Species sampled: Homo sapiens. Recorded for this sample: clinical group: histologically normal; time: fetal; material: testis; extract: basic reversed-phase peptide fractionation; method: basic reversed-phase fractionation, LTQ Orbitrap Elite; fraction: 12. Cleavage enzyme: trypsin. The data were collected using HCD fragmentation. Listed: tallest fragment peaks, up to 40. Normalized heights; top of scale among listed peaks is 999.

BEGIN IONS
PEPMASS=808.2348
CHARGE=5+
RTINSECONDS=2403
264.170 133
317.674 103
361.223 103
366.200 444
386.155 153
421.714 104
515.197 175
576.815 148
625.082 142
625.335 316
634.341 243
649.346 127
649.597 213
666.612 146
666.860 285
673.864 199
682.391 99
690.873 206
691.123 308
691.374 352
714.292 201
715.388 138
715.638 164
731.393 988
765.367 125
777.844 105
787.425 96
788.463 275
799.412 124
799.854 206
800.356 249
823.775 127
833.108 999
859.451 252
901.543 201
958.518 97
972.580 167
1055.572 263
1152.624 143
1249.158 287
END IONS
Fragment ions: 634.34 -> y5+, 317.67 -> y5++, 731.39 -> y6+ +P, 366.20 -> y6++, 859.45 -> y7+ +Q, 958.52 -> y8+ +V, 1055.57 -> y9+ +P, 1152.62 -> y10+ +P, 576.82 -> y10++, 673.86 -> y12++ +PP, 787.43 -> b21+++, 1249.16 -> b22++ +H, 833.11 -> b22+++, 421.71 -> y7-NH3++
Best hit: [+43.0058]-GLLVDRPSETKTEEQGIPRPLHPPPPPPVQPPQHPR
Confidence: high
Modifications: carbamylation on the N-terminus | Elemental formula: C180H286N54O52 | Monoisotopic mass: 4036.1395 Da | Protein match: Apoptotic chromatin condensation inducer in the nucleus (ACIN1, Q9UKV3) | Location: 1097-1132 | Protein's organism: Homo sapiens | Measured neutral mass: 4036.138 Da | Stretches of unproven order: G1-L21, P32-R36